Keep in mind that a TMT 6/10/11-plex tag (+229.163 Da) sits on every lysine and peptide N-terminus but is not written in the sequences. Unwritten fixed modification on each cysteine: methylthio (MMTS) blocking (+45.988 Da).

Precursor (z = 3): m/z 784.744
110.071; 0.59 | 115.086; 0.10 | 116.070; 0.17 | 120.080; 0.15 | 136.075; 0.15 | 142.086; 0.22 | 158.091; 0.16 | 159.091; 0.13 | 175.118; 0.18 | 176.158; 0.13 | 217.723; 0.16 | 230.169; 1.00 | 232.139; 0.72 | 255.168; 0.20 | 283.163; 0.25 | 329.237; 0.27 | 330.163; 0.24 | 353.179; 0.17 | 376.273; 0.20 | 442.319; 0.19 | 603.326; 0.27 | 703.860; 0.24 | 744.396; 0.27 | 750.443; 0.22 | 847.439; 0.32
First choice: VIHGNPSGVDNSVSTWGGALR
Certainty: 0.90
PTMs: only the fixed ones; Theoretical neutral mass: 2351.2185 Da; Explained intensity: 57%; Species: Rattus norvegicus; Observed mass: 2351.210 Da
Fragment assignments: 175.118: y1; 847.439: y8; 329.237: b1; 442.319: b2; 750.443: b5; 603.326: b10^2+; 703.860: b12^2+; 158.091: y1-17; 744.396: b13-18^2+; 110.071: H immonium; 159.091: W immonium; 230.169: cleaved tag

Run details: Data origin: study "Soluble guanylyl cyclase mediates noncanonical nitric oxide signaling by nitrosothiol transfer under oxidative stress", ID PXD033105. The study covers Mus musculus and Rattus norvegicus. The peptides result from digestion with trypsin. The measurements were made on Q Exactive HF.